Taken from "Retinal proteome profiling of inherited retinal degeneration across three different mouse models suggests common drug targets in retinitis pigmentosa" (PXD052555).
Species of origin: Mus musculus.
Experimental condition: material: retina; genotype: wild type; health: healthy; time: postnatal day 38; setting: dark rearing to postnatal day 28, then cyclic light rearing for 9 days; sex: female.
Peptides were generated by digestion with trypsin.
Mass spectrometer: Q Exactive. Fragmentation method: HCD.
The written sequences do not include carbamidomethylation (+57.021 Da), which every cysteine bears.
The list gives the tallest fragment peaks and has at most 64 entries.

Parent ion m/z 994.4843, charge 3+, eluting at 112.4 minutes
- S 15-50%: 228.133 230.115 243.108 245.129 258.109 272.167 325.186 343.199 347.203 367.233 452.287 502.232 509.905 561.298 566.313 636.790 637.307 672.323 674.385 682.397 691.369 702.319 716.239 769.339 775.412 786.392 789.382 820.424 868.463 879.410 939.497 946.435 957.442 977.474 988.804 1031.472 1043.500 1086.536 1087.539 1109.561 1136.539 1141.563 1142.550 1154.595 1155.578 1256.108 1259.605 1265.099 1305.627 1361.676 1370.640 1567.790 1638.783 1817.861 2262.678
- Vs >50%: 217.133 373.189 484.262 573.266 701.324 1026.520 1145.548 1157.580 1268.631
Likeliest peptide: PFQEAQSELNQAAADLNQSAGEVVHATR
Assignment confidence: 99%
Modified residues: none
Chemical formula: C125H197N39O46
Theoretical neutral mass: 2980.4275 Da
Precursor mass error: +1.2 ppm
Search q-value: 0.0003
Protein's organism: Mus musculus
Observed mass: 2980.431 Da
Peak identities: {"y3": 347.203, "y4": 484.262, "y6": 682.397, "y8": 868.463, "y9": 939.497, "y10": 1026.520, "y11": 1154.595, "y12": 1268.631, "y13^2": 691.369, "y15": 1567.790, "b2": 245.129, "b3": 373.189, "b4": 502.232, "b5": 573.266, "b6": 701.324, "y5-17": 566.313, "a2": 217.133, "p-17^3": 988.804, "internal AAD": 258.109}